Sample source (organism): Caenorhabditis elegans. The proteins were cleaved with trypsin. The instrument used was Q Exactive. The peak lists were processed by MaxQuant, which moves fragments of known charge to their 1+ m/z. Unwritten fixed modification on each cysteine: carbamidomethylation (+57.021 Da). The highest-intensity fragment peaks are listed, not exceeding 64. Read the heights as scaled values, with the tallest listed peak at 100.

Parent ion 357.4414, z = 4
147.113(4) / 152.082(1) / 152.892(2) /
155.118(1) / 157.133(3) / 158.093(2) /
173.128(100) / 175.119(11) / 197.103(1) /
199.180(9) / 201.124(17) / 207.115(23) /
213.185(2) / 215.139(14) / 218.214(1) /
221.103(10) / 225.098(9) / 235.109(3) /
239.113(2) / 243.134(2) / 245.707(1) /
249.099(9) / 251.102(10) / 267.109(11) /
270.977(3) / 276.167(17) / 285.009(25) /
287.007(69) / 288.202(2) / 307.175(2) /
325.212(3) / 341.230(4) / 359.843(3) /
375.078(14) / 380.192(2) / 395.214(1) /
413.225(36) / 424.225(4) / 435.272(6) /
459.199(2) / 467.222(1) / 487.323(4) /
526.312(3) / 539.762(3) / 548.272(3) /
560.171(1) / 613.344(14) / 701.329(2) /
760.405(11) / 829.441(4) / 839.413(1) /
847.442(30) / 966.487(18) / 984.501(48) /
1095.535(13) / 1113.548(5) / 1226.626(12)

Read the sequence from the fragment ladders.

Precursor at m/z 357.4414 and 4+, hence neutral mass 1425.736 Da.

Stepping through the y ions from the C-terminus, beginning from water plus a proton (19.018):
y1 175.119: +156.101 = R
y2 276.167: +101.048 = T
y3 413.225: +137.058 = H
y4 526.312: +113.087 = L/I
y5 613.344: +87.032 = S
y6 760.405: +147.061 = F
y7 847.442: +87.037 = S
y8 984.501: +137.059 = H
y9 1113.548: +129.047 = E
y10 1226.626: +113.078 = L/I
Subtract the last y ion from the whole peptide (MH+): 200.12 = possibly L/I + S, or T + V

Sequence with mass gaps: [gap 200.12]LEHSFSLHTR. Each L may be isoleucine.

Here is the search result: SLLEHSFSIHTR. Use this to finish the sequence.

SL accounts for the 200.12 gap (calc. 200.116).
The whole peptide comes to 1425.736 Da, against 1425.736 measured.

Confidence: 99%
Matched peaks:
a2 173.13
y8 984.50
y3 413.23
y7 847.44
y3 2+ 207.12
y8-H2O 966.49
b2 201.12
y2 276.17
internal LE-CO 215.14
y5 613.34
y9-H2O 1095.54
y10 1226.63
y1 175.12
internal EH 267.11
y6 760.41
internal HT-H2O 221.10
internal HS 225.10
internal EH-H2O 249.10
y9 1113.55
y7 2+ 424.23
y9-H2O 2+ 548.27
y4 526.31
internal SF 235.11
y5 2+ 307.18
y1-NH3 158.09
internal LEH 380.19
internal HSFS 459.20
internal LE 243.13
internal HT 239.11
internal LEHS 467.22
y3-H2O 395.21
internal HS-CO 197.10